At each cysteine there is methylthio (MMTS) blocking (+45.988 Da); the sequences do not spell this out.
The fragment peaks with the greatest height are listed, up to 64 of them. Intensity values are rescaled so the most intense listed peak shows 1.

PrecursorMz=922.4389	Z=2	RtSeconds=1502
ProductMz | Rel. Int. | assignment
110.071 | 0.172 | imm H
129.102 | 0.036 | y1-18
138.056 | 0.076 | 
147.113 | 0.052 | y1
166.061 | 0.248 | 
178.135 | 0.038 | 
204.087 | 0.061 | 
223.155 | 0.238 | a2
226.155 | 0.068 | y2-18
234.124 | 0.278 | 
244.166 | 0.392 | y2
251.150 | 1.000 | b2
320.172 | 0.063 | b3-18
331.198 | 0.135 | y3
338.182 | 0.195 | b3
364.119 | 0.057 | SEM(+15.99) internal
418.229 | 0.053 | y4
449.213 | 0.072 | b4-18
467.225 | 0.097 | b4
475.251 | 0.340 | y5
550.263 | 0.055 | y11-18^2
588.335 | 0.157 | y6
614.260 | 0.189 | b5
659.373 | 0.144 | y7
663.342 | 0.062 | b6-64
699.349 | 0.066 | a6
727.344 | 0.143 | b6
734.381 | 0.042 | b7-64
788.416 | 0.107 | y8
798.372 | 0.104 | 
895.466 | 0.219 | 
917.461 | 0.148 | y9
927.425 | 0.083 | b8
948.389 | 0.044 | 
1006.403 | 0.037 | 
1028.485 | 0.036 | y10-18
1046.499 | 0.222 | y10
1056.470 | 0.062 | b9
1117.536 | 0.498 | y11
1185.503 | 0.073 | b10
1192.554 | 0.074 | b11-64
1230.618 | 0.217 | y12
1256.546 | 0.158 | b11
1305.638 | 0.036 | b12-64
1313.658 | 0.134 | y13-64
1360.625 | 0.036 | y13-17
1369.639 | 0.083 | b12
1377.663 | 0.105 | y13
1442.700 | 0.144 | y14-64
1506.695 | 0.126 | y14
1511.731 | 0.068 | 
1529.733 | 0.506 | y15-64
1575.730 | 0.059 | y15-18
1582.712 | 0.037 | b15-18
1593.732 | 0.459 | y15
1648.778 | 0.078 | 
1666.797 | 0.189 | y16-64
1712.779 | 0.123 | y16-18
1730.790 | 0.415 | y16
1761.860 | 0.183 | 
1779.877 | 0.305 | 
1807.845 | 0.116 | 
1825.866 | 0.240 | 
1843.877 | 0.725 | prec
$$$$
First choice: LHSEM(+15.99)IAEEEAIGSSPK
Est. probability: 0.99
Chemical formula: C77H126N20O30S
Theoretical neutral mass: 1842.8669 Da
Mass error: -2.0 ppm
Explained intensity: 81%
Backbone bonds with an ion: 16 of 16
Protein match: SH3 domain-containing protein 1 (SH3P1, Q9C865)
Protein's organism: Arabidopsis thaliana
Measured neutral mass: 1842.863 Da
Order not shown by the fragments: none

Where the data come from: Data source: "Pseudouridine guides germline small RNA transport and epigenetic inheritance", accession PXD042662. The sample was taken from Arabidopsis thaliana. Conditions of this sample: extract: anti-GFP immunoprecipitation. Proteins were proteolysed with trypsin. For these measurements the instrument was Orbitrap Exploris 480.